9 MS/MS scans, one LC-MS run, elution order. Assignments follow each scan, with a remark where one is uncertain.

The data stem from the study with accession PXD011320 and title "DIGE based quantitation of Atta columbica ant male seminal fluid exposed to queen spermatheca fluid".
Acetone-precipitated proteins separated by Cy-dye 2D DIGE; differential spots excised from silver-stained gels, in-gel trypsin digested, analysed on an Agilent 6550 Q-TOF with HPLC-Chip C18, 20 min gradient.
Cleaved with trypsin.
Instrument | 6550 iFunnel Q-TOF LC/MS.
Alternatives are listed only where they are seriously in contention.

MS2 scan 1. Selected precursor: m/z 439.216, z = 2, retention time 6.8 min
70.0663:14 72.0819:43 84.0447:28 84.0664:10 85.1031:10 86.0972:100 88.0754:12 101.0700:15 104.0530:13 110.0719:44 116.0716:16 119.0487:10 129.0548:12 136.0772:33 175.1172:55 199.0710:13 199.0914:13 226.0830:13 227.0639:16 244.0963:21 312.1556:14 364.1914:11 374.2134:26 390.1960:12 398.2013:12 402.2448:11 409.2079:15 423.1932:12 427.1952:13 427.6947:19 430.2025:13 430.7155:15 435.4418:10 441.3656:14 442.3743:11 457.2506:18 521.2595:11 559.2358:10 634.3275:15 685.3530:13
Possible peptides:
1. QDLM[Oxidation]AQR 0.90
Explained intensity: 45%
Ion assignments: 175.1172 [y1] | 374.2134 [y3] | 521.2595 [y4] | 634.3275 [y5] | 244.0963 [b2] | 457.2506 [y4-CH4SO] | 226.0830 [b2-H2O] | 227.0639 [b2-NH3] | 101.0700 [a1] | 430.2025 [precursor-H2O²⁺] | 84.0447 [Q-NH3 immonium] | 86.0972 [L/I immonium] | 104.0530 [M immonium]

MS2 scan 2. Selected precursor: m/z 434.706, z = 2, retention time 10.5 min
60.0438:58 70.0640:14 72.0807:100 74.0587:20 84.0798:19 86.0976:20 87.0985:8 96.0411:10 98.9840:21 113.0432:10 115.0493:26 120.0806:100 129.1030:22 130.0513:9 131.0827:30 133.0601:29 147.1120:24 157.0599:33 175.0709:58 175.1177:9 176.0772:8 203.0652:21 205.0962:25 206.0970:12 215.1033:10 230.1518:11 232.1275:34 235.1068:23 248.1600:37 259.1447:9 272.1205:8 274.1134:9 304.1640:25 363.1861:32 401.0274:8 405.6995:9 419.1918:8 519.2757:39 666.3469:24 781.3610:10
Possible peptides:
1. SDFGVDTK 0.99
Explained intensity: 66%
Ion assignments: 147.1120 [y1] | 248.1600 [y2] | 363.1861 [y3] | 519.2757 [y5] | 666.3469 [y6] | 781.3610 [y7] | 203.0652 [b2] | 129.1030 [y1-H2O] | 230.1518 [y2-H2O] | 60.0438 [a1] | 175.0709 [a2] | 205.0962 [int(FG)] | 215.1033 [int(VD)] | 304.1640 [int(FGV)] | 419.1918 [int(DFGV)] | 72.0807 [V immonium] | 74.0587 [T immonium] | 84.0798 [K-NH3 immonium] | 120.0806 [F immonium]

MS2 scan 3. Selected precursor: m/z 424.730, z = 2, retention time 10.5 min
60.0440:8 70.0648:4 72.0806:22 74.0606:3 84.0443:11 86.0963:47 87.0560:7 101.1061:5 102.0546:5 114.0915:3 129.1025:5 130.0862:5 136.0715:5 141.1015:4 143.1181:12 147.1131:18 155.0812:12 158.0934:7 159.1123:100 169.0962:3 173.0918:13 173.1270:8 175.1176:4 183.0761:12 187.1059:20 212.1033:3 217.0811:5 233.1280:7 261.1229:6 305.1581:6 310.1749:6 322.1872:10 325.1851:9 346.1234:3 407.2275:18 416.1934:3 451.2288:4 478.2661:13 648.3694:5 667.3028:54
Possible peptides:
1. EAGLAPYK 0.99
Explained intensity: 34%
Ion assignments: 147.1131 [y1] | 310.1749 [y2] | 407.2275 [y3] | 478.2661 [y4] | 648.3694 [y6] | 129.1025 [y1-H2O] | 130.0862 [y1-NH3] | 183.0761 [b2-H2O] | 102.0546 [a1] | 173.0918 [a2] | 70.0648 [P immonium] | 84.0443 [E-H2O immonium] | 86.0963 [L/I immonium] | 101.1061 [K immonium]

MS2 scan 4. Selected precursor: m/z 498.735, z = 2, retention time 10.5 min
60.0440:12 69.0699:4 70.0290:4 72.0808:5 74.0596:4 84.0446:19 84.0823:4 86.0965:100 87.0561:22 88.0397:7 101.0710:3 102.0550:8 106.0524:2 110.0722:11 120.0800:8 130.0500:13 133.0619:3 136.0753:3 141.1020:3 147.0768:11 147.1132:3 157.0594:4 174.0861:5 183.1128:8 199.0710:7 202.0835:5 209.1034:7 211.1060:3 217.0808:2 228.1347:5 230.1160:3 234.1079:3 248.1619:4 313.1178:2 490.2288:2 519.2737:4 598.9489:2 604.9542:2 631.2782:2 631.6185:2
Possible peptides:
1. QSDFGVDTK 0.55
Ion assignments: 147.1132 [y1] | 248.1619 [y2] | 519.2737 [y5] | 199.0710 [b2-NH3] | 313.1178 [b3-H2O] | 101.0710 [a1] | 490.2288 [precursor-NH3²⁺] | 60.0440 [S immonium] | 72.0808 [V immonium] | 74.0596 [T immonium] | 84.0446 [Q-NH3 immonium] | 88.0397 [D immonium] | 120.0800 [F immonium]

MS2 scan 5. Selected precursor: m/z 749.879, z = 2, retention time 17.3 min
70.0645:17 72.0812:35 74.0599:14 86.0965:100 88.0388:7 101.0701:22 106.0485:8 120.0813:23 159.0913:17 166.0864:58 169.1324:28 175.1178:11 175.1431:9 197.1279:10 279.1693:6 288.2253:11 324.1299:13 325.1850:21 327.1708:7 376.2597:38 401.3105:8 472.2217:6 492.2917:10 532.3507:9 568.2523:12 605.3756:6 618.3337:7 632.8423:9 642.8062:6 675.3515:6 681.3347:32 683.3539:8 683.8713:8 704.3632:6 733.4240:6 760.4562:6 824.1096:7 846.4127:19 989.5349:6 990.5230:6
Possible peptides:
1. PVQM[Oxidation]MYQIGLFR 0.80
2. PVQMM[Oxidation]YQIGLFR 0.05
Ion assignments, taking the likeliest candidate: 175.1178 [y1] | 492.2917 [y4] | 605.3756 [y5] | 197.1279 [b2] | 325.1850 [b3] | 472.2217 [b4] | 169.1324 [a2] | 70.0645 [P immonium] | 72.0812 [V immonium] | 86.0965 [L/I immonium] | 101.0701 [Q immonium] | 120.0813 [F immonium]

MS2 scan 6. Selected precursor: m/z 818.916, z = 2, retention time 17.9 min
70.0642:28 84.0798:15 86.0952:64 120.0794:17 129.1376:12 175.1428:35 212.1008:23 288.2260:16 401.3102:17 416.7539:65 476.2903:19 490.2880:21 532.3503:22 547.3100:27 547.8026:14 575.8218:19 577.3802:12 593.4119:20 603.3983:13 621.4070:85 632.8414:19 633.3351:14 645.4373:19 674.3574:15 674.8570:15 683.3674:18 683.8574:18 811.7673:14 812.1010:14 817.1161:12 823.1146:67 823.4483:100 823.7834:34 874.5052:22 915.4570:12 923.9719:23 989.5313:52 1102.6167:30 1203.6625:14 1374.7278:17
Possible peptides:
1. FPMGTLTLQEQKDK selected as M+1 0.40
Ion assignments: 1102.6167 [y9] | 1203.6625 [y10] | 989.5313 [b9] | 1374.7278 [b12] | 70.0642 [P immonium] | 84.0798 [K-NH3 immonium] | 86.0952 [L/I immonium] | 120.0794 [F immonium]

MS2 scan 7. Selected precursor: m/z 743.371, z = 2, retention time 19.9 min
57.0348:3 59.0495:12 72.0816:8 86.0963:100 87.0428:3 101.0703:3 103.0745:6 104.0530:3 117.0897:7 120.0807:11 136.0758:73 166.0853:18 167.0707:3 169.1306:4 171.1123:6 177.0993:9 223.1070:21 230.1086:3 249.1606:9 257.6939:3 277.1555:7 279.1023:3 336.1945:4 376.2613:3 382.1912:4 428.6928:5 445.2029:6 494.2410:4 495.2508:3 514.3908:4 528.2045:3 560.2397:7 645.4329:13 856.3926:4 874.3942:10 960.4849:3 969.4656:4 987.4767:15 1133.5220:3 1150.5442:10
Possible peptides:
1. VPSLM[Oxidation]DSQLYLGF 0.75
Ion assignments: 166.0853 [y1] | 223.1070 [y2] | 336.1945 [y3] | 874.3942 [b8] | 987.4767 [b9] | 1150.5442 [b10] | 856.3926 [b8-H2O] | 969.4656 [b9-H2O] | 1133.5220 [b10-NH3] | 169.1306 [a2] | 171.1123 [int(LG)] | 249.1606 [int(LY-CO)] | 277.1555 [int(LY)] | 560.2397 [int(PSLM[Oxidation]D)] | 72.0816 [V immonium] | 86.0963 [L/I immonium] | 101.0703 [Q immonium] | 104.0530 [M immonium] | 120.0807 [F immonium] | 136.0758 [Y immonium]

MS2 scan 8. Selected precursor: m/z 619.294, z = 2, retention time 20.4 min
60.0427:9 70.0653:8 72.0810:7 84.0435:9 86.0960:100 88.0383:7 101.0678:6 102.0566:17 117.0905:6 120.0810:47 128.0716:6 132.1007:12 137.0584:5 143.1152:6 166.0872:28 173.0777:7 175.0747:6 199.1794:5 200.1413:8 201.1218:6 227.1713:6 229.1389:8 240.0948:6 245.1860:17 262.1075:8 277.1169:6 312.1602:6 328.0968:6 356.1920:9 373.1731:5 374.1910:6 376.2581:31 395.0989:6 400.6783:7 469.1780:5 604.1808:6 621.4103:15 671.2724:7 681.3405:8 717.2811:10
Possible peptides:
1. NLQMDDFELL 0.60
Ion assignments: 132.1007 [y1] | 245.1860 [y2] | 356.1920 [b3] | 717.2811 [b6] | 200.1413 [a2] | 277.1169 [int(FE)] | 84.0435 [E-H2O immonium] | 86.0960 [L/I immonium] | 88.0383 [D immonium] | 102.0566 [E immonium] | 120.0810 [F immonium]

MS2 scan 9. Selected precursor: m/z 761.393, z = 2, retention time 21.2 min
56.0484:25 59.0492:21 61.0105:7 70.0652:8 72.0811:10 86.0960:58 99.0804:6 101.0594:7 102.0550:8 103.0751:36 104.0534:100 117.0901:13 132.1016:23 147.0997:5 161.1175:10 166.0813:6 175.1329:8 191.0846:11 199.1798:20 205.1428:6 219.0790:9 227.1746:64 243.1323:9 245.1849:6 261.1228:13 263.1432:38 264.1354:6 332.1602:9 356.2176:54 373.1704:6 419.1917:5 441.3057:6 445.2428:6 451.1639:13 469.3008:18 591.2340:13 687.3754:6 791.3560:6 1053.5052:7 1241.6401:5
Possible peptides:
1. ILELPYASGDLSML 0.75
Ion assignments: 132.1016 [y1] | 263.1432 [y2] | 227.1746 [b2] | 356.2176 [b3] | 469.3008 [b4] | 332.1602 [y3-H2O] | 445.2428 [y4-H2O] | 1241.6401 [b12-H2O] | 199.1798 [a2] | 441.3057 [a4] | 191.0846 [int(SM-CO)] | 219.0790 [int(SM)] | 243.1323 [int(LE)] | 261.1228 [int(PY)] | 373.1704 [int(SGDL)] | 419.1917 [int(PYAS)] | 70.0652 [P immonium] | 86.0960 [L/I immonium] | 102.0550 [E immonium] | 104.0534 [M immonium]